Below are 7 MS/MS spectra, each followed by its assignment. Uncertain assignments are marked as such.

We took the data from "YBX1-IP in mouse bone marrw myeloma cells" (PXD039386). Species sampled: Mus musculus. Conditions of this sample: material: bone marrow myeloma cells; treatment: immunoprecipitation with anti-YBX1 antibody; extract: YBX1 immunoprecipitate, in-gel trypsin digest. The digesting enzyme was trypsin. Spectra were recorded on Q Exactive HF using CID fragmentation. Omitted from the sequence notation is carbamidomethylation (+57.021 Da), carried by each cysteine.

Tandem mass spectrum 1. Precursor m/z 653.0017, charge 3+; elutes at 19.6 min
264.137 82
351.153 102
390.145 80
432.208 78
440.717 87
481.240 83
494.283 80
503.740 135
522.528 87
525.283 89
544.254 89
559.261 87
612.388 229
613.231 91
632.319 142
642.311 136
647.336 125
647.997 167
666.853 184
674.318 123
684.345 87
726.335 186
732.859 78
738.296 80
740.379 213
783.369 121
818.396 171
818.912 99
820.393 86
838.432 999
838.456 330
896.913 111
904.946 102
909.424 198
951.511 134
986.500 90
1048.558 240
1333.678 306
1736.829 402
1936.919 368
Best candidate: YAHQQPPSPLPVYSSSAK (confidence 0.60)
Fragment ions: b9++ 503.740, y6+ 642.311, prec-NH3+++ 647.336, b15-NH3++ 818.396, y8+ 838.432, b8+ 909.424, y9+ 951.511, y10+ 1048.558

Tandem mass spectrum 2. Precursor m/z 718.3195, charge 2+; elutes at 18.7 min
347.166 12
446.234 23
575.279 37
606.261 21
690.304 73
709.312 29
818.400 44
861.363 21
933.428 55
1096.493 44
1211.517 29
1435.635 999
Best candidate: [-17.0265]-QLDYDKDEVGDR (confidence 0.99)
Modifications: cyclisation to pyroglutamate on the N-terminus; Error: -1.3 ppm; Bonds covered: 8 of 11; Species: Mus musculus
Fragment ions: y3+ 347.166, y4+ 446.234, y5+ 575.279, y10++ 606.261, y6+ 690.304, prec-H2O++ 709.312, y7+ 818.400, b7+ 861.363, y8+ 933.428, y9+ 1096.493, y10+ 1211.517, prec+ 1435.635

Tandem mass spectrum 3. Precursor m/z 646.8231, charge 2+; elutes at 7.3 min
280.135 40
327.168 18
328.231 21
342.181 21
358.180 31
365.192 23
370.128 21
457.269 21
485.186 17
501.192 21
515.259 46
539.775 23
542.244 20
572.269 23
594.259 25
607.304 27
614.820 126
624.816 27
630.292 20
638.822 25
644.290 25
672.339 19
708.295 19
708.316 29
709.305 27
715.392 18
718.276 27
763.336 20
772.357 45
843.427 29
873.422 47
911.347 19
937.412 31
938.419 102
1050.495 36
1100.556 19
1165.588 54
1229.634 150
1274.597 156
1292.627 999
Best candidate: KNLTQEEM[+15.9949]QR (confidence 0.90)
Modifications: oxidation on M8; Error: +9.7 ppm; Bonds covered: 4 of 9; Species: Mus musculus
Fragment ions: a3+ 328.231, y4-CH4SO+ 515.259, prec-CH4SO++ 614.820, y5+ 708.295, b7+ 843.427, y7+ 937.412, y8+ 1050.495, prec+ 1292.627

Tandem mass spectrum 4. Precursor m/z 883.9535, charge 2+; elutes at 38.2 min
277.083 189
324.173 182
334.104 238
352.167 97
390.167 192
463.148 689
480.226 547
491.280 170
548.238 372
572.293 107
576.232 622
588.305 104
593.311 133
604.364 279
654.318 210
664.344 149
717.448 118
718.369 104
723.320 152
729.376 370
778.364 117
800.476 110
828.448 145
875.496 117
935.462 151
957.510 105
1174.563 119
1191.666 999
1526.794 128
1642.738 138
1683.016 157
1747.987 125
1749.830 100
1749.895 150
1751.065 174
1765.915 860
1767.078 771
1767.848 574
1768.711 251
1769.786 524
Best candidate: DAM[+15.9949]ELPDYVLLTATAK (confidence 0.90)
Modifications: oxidation on M3; Error: +6.6 ppm; Bonds covered: 6 of 15; Species: Mus musculus
Fragment ions: b3+ 334.104, internal-M[+15.9949]EL 390.167, b4+ 463.148, y5+ 491.280, a5+ 548.238, b5+ 576.232, internal-PDYVL 588.305, y6+ 604.364, y7+ 717.448, y11+ 1191.666

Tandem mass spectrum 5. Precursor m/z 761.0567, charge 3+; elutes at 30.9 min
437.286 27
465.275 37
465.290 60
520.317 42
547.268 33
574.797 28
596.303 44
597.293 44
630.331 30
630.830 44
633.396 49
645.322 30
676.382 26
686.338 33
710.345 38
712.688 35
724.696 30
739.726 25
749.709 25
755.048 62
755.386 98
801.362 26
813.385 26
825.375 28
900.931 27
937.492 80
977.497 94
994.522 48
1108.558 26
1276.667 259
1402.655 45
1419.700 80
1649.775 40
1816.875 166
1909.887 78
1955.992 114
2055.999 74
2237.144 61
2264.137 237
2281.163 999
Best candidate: AVLCNQPPPVPNGKVEGSDFR (confidence 0.55); SDFKEYEKEQDKPANLVLK (confidence 0.10)
Fragment ions for the leading candidate: b6+ 686.338, prec-H2O+++ 755.048, prec-NH3+++ 755.386, y8+ 937.492, b9+ 977.497, y10+ 1108.558

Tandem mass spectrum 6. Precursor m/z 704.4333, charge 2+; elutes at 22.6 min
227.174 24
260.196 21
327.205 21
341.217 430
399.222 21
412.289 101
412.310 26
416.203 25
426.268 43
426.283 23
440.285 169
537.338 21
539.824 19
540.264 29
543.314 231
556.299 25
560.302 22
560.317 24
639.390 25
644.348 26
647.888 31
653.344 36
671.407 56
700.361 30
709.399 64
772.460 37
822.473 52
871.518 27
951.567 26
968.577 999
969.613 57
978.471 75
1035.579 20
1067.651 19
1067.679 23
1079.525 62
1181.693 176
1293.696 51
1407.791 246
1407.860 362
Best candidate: LLNVPVTKPGEIK (confidence 0.99)
Modifications: none; Error: +1.7 ppm; Bonds covered: 9 of 12; Species: Mus musculus
Fragment ions: b2+ 227.174, y2+ 260.196, y6-H2O++ 327.205, b3+ 341.217, a4+ 412.289, internal-PVTK 426.268, b4+ 440.285, b5+ 537.338, y5+ 543.314, y12++ 647.888, y6+ 671.407, y7+ 772.460, y8+ 871.518, y9+ 968.577, y10+ 1067.651, y11+ 1181.693, prec+ 1407.860

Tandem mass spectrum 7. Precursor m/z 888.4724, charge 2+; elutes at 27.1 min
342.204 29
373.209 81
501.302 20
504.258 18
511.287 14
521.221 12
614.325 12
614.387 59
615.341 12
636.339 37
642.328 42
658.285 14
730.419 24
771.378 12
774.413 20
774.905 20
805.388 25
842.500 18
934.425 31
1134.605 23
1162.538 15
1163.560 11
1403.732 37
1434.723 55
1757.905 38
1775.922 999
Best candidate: IDIYHYELDIKPEK (confidence 0.99)
Modifications: none; Error: +9.1 ppm; Bonds covered: 9 of 13; Species: Mus musculus
Fragment ions: b3+ 342.204, y3+ 373.209, y4+ 501.302, internal-YELD 521.221, y5+ 614.387, y10++ 636.339, b5+ 642.328, y12++ 774.413, b6+ 805.388, y7+ 842.500, b7+ 934.425, y9+ 1134.605, b9+ 1162.538, b11+ 1403.732, y11+ 1434.723, prec+ 1775.922